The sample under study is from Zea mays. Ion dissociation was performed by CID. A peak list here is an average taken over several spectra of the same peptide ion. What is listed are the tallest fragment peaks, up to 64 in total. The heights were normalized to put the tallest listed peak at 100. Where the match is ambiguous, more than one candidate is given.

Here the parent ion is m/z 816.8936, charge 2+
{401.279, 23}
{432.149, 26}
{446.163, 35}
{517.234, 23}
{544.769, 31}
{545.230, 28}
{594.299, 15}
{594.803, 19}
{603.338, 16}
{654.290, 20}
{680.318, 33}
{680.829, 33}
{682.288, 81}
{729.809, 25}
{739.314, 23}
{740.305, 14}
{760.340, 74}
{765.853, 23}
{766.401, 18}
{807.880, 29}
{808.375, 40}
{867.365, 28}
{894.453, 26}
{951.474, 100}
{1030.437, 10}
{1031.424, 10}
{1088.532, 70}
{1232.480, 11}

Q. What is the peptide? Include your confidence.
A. IC[Carbamidomethyl]GDVHGQYSDLLR (confidence 99%)

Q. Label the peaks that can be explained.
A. y3 +LLR = 401.28, y5 +SD = 603.34, y6 +Y = 766.40, y7 +Q = 894.45, y8 +G = 951.47, y9 +H = 1088.53, y9^2+ = 544.77, y10^2+ +V = 594.30, y12^2+ +GD = 680.32, y13^2+ +C[Carbamidomethyl] = 760.34, b4 = 446.16, b5 +V = 545.23, b6 +H = 682.29, b7 +G = 739.31, b8 +Q = 867.37, b11 +YSD = 1232.48, a5 = 517.23, a6 = 654.29, p-H2O^2+ = 807.88, p-NH3^2+ = 808.38, internal-C[Carbamidomethyl]GDV = 432.15, y10^2+ M+1 = 594.80, y12^2+ M+1 = 680.83, b7 M+1 = 740.31

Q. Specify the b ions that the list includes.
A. b4, b5, b6, b7, b8 and b11.